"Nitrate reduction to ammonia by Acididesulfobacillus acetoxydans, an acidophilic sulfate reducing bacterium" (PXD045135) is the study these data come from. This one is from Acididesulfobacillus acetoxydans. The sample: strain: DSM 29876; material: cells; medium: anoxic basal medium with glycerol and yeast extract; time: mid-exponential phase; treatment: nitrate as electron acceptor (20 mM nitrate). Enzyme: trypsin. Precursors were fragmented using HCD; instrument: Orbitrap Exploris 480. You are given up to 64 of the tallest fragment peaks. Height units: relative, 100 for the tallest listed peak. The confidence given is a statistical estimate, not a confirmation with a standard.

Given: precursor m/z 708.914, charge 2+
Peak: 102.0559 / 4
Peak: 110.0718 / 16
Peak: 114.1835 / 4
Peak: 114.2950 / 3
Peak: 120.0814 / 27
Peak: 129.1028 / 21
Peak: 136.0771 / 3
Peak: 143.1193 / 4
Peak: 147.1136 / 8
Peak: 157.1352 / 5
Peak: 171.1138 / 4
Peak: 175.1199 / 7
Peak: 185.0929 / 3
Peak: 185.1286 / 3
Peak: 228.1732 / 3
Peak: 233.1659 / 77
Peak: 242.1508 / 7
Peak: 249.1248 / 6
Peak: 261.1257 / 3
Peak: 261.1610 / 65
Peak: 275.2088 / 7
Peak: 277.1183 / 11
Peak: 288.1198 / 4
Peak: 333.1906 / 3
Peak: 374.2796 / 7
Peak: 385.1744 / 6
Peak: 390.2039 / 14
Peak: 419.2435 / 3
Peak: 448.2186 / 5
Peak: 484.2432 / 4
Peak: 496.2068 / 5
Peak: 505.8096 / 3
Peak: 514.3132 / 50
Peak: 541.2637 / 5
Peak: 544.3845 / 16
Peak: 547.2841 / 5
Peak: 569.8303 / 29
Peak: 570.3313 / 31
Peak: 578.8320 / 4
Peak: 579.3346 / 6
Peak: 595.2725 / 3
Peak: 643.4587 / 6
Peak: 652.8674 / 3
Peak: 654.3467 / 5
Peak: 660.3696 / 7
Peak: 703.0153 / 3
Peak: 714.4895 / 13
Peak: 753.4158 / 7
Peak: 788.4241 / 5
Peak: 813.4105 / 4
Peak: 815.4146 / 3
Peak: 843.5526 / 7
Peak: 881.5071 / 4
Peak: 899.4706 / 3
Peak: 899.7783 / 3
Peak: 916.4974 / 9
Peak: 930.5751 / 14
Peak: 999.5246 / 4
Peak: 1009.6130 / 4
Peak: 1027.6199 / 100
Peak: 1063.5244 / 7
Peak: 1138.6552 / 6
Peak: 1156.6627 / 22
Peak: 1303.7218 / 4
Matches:
- LFEPSEAVGIVKK | firm
Explained intensity: 79%
Protein: Large ribosomal subunit protein uL1 (rplA, A0A8S0X3I8)
Position in protein: 20-32
Measured neutral mass: 1415.813 Da
Cleavage: one end was not made by the enzyme
Residues the ladder does not order: S5-E6, G9-I10
Peaks accounted for: 1027.6199 y10 | 233.1659 a2 | 261.1610 b2 | 514.3132 y10(2+) | 570.3313 y11-18(2+) isotope | 569.8303 y11-18(2+) | 120.0814 imm(F) | 1156.6627 y11 | 129.1028 y1-18 | 544.3845 y5 | 930.5751 y9 | 390.2039 b3 | 714.4895 y7 | 277.1183 int FE | 147.1136 y1 | 275.2088 y2 | 374.2796 y3 | 643.4587 y6 | 249.1248 int FE-28 | 1138.6552 y11-18 | 385.1744 int PSEA | 541.2637 int PSEAVG | 102.0559 imm(E) | 484.2432 int PSEAV | 143.1193 int AV-28 | 288.1198 int SEA | 1009.6130 y10-18 | 1303.7218 y12 | 578.8320 y11(2+) | 171.1138 int AV | 185.0929 int PS | 228.1732 int VK